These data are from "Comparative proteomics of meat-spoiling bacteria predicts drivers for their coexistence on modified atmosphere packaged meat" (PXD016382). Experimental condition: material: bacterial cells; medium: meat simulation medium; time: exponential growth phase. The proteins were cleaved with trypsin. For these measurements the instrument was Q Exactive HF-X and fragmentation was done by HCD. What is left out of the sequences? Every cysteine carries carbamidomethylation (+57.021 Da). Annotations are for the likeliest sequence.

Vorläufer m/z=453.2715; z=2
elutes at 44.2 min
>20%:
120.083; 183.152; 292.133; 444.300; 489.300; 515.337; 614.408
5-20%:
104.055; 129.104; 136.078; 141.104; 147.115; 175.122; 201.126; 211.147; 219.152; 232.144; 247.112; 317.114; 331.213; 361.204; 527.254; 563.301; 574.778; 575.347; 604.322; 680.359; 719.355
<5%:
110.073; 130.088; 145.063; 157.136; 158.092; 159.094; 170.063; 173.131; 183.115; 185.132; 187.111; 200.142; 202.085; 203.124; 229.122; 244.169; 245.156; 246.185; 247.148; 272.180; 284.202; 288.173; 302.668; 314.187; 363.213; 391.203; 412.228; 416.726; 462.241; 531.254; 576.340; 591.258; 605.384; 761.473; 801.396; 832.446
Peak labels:
m/z 175.122: y1 +R
m/z 232.144: y2 +G
m/z 331.213: y3 +V
m/z 444.300: y4 +I
m/z 515.337: y5 +A
m/z 614.408: y6 +V
m/z 761.473: y7 +F
m/z 145.063: b2 +SG
m/z 292.133: b3 +F
m/z 391.203: b4 +V
m/z 462.241: b5 +A
m/z 158.092: y1-NH3
m/z 314.187: y3-NH3
m/z 157.136: internal AI-CO
m/z 185.132: internal AI
m/z 219.152: internal FV-CO
m/z 247.148: internal FV
m/z 284.202: internal VAI
m/z 120.083: immonium F
ID: SGFVAIVGR
Confidence: firm
Modifications: none
Theoretical neutral mass: 904.5131 Da
Error: +17.0 ppm
Explained intensity: 57%
Cleavages seen: 7 of 8
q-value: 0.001
Protein's organism: Carnobacterium divergens